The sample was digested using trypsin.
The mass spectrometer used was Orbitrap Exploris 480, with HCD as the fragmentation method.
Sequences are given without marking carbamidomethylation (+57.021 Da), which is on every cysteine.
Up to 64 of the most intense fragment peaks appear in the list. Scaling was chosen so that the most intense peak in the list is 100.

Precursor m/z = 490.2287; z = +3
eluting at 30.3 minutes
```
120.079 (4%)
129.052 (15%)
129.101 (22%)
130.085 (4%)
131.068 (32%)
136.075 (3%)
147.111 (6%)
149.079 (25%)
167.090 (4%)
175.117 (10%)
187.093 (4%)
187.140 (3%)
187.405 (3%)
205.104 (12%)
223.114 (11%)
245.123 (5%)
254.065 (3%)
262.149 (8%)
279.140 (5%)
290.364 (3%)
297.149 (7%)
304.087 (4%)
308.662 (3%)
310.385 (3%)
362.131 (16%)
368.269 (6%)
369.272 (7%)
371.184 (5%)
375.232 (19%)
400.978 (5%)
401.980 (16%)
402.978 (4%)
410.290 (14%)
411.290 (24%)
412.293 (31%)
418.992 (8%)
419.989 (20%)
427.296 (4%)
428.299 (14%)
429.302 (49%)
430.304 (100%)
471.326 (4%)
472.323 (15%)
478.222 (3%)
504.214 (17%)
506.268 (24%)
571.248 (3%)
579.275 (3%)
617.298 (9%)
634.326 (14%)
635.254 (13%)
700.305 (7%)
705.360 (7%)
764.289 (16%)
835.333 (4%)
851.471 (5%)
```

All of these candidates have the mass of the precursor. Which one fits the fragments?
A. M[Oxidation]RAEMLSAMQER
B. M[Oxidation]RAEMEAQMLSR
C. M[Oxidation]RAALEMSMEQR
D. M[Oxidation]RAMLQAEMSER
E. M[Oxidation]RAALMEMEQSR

B; M[Oxidation]RAEMEAQMLSR. Matches among the b and y ions: 3 for A, 9 for B, 1 for C, 1 for D and 2 for E.

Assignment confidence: probable, 95%
Peak identities:
ion	m/z
y1	175.12
y2-NH3	245.12
y2	262.15
y5-H2O++	308.66
y3	375.23
b4	504.21
y4	506.27
y5-NH3	617.30
y5	634.33
b5	635.25
y6	705.36
b6	764.29
b7	835.33